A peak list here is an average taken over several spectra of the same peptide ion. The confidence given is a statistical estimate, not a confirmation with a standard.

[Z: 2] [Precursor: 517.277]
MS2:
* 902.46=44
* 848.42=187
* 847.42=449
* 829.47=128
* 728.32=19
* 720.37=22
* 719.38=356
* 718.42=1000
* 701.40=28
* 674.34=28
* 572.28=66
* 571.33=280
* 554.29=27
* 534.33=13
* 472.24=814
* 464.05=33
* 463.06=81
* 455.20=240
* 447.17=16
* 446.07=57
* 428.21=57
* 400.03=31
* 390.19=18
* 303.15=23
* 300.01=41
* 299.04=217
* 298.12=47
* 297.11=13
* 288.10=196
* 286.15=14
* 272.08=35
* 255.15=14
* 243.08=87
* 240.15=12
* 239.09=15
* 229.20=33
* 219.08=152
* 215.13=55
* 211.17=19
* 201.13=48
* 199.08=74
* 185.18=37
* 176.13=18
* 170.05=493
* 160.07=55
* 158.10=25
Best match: WEFVPTVR (99%)
Theoretical neutral mass: 1032.5393 Da | Bonds covered: 4 of 7 | Order not fixed by the main ion series: P5-R8
Fragment annotation: 472.24 [y4]; 571.33 [y5]; 718.42 [y6]; 847.42 [y7]; 463.06 [b3]; 158.10 [y1-NH3]; 455.20 [y4-NH3]; 554.29 [y5-NH3]; 701.40 [y6-NH3]; 829.47 [y7-H2O]; 298.12 [b2-H2O]; 299.04 [b2-NH3]; 288.10 [a2]; 464.05 [b3 M+1]; 572.28 [y5 M+1]; 719.38 [y6 M+1]; 848.42 [y7 M+1]

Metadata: Sample from Zea mays. Fragmentation technique: HCD. Fragments were measured at unit resolution, so match them within 0.5 m/z.